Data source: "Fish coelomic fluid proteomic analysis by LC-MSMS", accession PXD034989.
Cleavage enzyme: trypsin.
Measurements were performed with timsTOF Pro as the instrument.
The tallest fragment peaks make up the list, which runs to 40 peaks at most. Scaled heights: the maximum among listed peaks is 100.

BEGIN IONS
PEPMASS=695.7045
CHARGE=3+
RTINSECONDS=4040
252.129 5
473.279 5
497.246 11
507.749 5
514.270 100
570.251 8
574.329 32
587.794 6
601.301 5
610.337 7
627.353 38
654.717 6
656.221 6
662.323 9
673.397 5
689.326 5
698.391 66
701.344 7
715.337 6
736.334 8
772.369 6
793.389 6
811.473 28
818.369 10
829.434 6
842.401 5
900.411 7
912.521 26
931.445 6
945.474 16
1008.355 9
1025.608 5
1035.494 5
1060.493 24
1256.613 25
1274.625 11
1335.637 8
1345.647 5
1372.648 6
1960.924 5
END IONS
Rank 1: VMNSEKEIELTLALPNQR, probability 99%
Molecular formula: C89H153N25O30S | Monoisotopic mass: 2084.0936 Da | Bond coverage: 9 of 17 | Observed mass: 2084.092 Da | Order taken from the database: V1-K6, P15-R18
Fragment matches:
ion	m/z
y(4)-NH3	497.25
y(4)	514.27
y(5)	627.35
b(6)	689.33
y(6)	698.39
y(7)	811.47
b(7)	818.37
y(8)	912.52
b(8)	931.45
y(9)	1025.61
b(9)	1060.49
b(11)-H2O	1256.61
b(11)	1274.63